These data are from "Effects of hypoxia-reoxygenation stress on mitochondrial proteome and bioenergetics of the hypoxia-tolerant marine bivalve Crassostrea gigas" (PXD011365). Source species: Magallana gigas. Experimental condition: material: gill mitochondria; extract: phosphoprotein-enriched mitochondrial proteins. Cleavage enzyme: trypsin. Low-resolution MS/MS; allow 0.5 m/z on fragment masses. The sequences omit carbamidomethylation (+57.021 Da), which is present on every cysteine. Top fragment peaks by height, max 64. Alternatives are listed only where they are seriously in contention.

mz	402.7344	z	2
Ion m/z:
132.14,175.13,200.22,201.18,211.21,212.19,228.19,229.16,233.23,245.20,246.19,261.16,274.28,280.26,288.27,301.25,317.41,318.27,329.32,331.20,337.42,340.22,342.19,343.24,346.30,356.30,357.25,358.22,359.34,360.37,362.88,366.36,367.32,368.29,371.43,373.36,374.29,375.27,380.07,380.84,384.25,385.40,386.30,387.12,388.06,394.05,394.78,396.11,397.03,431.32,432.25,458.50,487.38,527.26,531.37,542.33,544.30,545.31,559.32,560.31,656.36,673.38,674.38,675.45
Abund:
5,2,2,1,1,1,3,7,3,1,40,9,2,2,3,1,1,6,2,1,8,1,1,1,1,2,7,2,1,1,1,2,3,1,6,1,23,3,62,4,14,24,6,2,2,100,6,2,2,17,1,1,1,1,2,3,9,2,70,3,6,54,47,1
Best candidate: LFGLQNL (50%) / IFGIQNI (50%)
The I/L forms fit the peaks equally well.
Measured neutral mass: 803.454 Da
Matched peaks (best match): [(132.14, "y1"), (228.19, "y2-H2O"), (229.16, "y2-NH3"), (233.23, "a2"), (246.19, "y2"), (261.16, "b2"), (318.27, "b3"), (356.30, "y3-H2O"), (357.25, "y3-NH3"), (358.22, "y3-NH3+i"), (374.29, "y3"), (375.27, "y3+i"), (394.05, "precursor-H2O²⁺"), (431.32, "b4"), (432.25, "b4+i"), (542.33, "b5-NH3"), (544.30, "y5"), (545.31, "y5+i"), (559.32, "b5"), (560.31, "b5+i"), (656.36, "b6-NH3"), (673.38, "b6")]